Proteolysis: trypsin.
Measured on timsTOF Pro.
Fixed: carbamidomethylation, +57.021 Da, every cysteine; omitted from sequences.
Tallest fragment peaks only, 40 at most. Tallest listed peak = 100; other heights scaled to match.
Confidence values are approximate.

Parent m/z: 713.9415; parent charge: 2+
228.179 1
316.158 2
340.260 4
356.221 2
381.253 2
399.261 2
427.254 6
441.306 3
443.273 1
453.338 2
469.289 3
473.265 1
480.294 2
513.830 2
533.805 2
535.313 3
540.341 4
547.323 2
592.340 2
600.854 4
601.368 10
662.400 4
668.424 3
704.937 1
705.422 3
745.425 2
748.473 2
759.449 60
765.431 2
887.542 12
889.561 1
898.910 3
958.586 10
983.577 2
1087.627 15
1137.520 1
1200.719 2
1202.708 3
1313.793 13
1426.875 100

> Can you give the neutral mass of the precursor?
1425.868 Da, i.e. (m/z − 1.00728) × 2.

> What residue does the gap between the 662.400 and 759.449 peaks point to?
Delta = 97.049; match: proline (P) (residue mass 97.053).

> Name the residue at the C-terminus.
Arginine, written R.

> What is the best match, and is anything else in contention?
ILIEAKPFALGVR, very strong, 99%

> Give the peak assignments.
1426.875 is precursor, 759.449 is y7, 1087.627 is y10, 1313.793 is y12, 887.542 is y8, 958.586 is y9, 427.254 is internal LIEA, 340.260 is b3, 662.400 is y6, 600.854 is y11++, 540.341 is b5, 705.422 is precursor-NH3++, 668.424 is b6, 535.313 is y10-H2O++, 356.221 is internal LIE, 748.473 is b7-NH3, 983.577 is b9, 1200.719 is y11, 592.340 is y11-NH3++, 704.937 is precursor-H2O++